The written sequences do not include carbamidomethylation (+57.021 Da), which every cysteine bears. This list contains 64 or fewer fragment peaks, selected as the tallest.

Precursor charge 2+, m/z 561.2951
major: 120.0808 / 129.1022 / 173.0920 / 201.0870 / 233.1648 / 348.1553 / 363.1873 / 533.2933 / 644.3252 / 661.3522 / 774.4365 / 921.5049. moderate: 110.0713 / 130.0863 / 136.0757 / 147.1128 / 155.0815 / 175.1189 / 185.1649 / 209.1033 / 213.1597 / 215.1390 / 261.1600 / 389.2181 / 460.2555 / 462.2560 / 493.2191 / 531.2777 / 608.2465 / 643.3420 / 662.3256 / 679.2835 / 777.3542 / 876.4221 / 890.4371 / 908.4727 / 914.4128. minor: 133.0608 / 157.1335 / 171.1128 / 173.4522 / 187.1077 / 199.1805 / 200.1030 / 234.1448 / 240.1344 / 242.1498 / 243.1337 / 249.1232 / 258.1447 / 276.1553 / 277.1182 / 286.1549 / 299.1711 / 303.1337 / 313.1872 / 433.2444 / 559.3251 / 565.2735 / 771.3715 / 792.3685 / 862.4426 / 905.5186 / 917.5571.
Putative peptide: AEFIQAVSEK - very strong
Mods: none | Molecular formula: C50H80N12O17 | Precursor error: -0.7 ppm | Intensity explained: 73% | Order taken from the database: A1-E2
What each peak is: y1 at 147.1128, y2 at 276.1553, y3 at 363.1873, y4 at 462.2560, y5 at 533.2933, y6 at 661.3522, y7 at 774.4365, y8 at 921.5049, b2 at 201.0870, b3 at 348.1553, y1-H2O at 129.1022, y1-NH3 at 130.0863, y2-H2O at 258.1447, y6-H2O at 643.3420, y6-NH3 at 644.3252, a2 at 173.0920, int(AV) at 171.1128, int(VS) at 187.1077, int(QA) at 200.1030, int(FI-CO) at 233.1648, int(IQ) at 242.1498, int(EF-CO) at 249.1232, int(FI) at 261.1600, int(EF) at 277.1182, int(QAV) at 299.1711, int(IQA) at 313.1872, int(FIQ) at 389.2181, int(FIQA) at 460.2555, imm. F at 120.0808

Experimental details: Organisms in this study: Sulfurospirillum multivorans and Sulfurospirillum cavolei NBRC 109482. Proteomics of Sulfurospirillum multivorans and Sulfurospirillum cavolei to study fermentative hydrogen production. Cells were grown on pyruvate alone (fermentation) or pyruvate with fumarate as electron acceptor (respiration), and their proteomes were compared to identify the hydrogenase and enzymes involved in fermentation. Recorded for this sample: material: cells; extract: crude extract, short SDS gel cleanup. For digestion, trypsin was used. The mass spectrometer used was Orbitrap Fusion, with HCD as the fragmentation method.